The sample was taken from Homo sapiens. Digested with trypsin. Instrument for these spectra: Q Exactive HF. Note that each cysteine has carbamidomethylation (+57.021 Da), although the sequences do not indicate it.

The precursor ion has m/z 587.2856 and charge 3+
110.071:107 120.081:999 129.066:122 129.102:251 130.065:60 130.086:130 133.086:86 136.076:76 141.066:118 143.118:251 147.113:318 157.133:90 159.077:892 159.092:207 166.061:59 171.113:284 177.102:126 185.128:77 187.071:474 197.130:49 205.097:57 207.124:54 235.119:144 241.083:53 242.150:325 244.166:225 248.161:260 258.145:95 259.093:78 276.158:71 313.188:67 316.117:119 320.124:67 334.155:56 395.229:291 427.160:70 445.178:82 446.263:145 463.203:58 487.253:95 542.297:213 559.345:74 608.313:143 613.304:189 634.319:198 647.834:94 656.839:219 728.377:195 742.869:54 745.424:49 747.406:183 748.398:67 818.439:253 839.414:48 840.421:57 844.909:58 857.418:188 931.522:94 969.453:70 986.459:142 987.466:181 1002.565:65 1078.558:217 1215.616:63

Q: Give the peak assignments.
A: F immonium = 120.081, y(1) = 147.113, y(1)-H2O = 129.102, y(11)++ = 656.839, y(9) = 1078.558, W immonium = 159.092, y(4) = 446.263, y(10)++ = 608.313, y(1)-NH3 = 130.086, b(2) = 129.066, H immonium = 110.071, y(2)-H2O = 258.145, y(11)-H2O++ = 647.834, y(5) = 559.345, y(2) = 276.158, internal-FGD = 320.124, y(10) = 1215.616, y(15)++ = 844.909, y(13)++ = 742.869, y(6) = 745.424

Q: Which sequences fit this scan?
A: {"AGFGDPHGEFWLGLEK": "99%"}

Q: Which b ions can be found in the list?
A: b2.

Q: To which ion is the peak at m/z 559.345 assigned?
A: mz=559.345; ion=y(5); description=the last 5 residues (LGLEK), charge 1+